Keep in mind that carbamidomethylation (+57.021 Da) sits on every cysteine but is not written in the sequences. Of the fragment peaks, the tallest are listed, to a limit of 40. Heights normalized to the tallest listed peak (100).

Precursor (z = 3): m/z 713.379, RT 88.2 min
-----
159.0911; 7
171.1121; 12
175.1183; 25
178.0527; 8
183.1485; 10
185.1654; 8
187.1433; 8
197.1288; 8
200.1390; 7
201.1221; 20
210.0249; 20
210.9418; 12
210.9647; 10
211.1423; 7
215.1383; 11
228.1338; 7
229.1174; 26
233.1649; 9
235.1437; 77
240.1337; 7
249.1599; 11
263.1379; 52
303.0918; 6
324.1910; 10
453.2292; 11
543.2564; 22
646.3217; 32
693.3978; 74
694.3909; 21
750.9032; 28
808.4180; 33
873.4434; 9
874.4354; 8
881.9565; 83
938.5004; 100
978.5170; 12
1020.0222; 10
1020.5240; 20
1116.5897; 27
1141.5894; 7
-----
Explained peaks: 175.12 (y(1)), 1116.59 (y(10)), 693.40 (y(12)²⁺), 750.90 (y(13)²⁺), 808.42 (y(14)²⁺), 881.96 (y(15)²⁺), 938.50 (y(16)²⁺), 1020.02 (y(17)²⁺), 263.14 (b(2)), 873.44 (y(15)-NH3²⁺), 235.14 (a(2)), 201.12 (internal-DL-CO), 229.12 (internal-DL), 1020.52 (y(17)²⁺ iso1)
Match: VYLFDDLRPTPEVSFAIR [fairly confident, 90%]
Formula: C100H152N24O28 | Calculated mass: 2137.1208 Da | Intensity explained: 67% | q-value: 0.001 | Measured neutral mass: 2137.115 Da

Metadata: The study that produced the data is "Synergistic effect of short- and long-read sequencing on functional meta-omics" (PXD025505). Recorded for this sample: organism: human gut metagenome; material: feces; clinical group: healthy; extract: protein fraction from sequential DNA/RNA/protein extraction, in-gel tryptic digest. Digestion protease: trypsin. Note that the instrument was Q Exactive HF.